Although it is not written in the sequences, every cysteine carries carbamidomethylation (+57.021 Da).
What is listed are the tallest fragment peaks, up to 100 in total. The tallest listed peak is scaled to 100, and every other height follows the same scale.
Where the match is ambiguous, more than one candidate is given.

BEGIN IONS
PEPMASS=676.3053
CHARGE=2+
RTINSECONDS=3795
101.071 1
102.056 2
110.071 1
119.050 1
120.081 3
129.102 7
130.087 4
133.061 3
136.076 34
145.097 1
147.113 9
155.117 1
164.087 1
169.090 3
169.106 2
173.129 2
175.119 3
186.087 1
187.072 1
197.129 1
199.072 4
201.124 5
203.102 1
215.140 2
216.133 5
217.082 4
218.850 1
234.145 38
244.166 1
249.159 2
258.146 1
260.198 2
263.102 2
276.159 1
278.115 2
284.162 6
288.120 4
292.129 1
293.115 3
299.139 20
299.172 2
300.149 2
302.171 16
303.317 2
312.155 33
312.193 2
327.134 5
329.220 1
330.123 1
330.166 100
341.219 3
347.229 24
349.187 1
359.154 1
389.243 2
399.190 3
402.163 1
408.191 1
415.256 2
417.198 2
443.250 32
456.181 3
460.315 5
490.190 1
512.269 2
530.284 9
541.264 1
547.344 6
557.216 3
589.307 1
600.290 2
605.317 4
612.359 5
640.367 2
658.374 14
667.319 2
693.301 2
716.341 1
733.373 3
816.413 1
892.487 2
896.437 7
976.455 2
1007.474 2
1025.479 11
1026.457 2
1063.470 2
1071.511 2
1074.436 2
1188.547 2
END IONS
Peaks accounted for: 147.113 y(1) +K; 276.159 y(2) +E; 389.243 y(3) +L; 605.317 y(5) +SE; 733.373 y(6) +Q; 896.437 y(7) +Y; 1025.479 y(8) +E; 1188.547 y(9) +Y; 327.134 b(2) +YY; 456.181 b(3) +E; 129.102 y(1)-H2O; 130.087 y(1)-NH3; 258.146 y(2)-H2O; 716.341 y(6)-NH3; 1007.474 y(8)-H2O; 299.139 a(2); 312.155 SEL-H2O internal; 330.166 SEL internal; 101.071 Q immonium; 102.056 E immonium; 136.076 Y immonium
Assignment: YYEYQSELEK (confidence 99%)
Modified residues: none; Calculated monoisotopic mass: 1350.5980 Da; Precursor mass error: -1.4 ppm; Backbone bonds with an ion: 8 of 9; Precursor neutral mass: 1350.596 Da; Residues the ladder does not order: S6-E7

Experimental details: Enzyme used for proteolysis: trypsin. Fragmentation mode: HCD.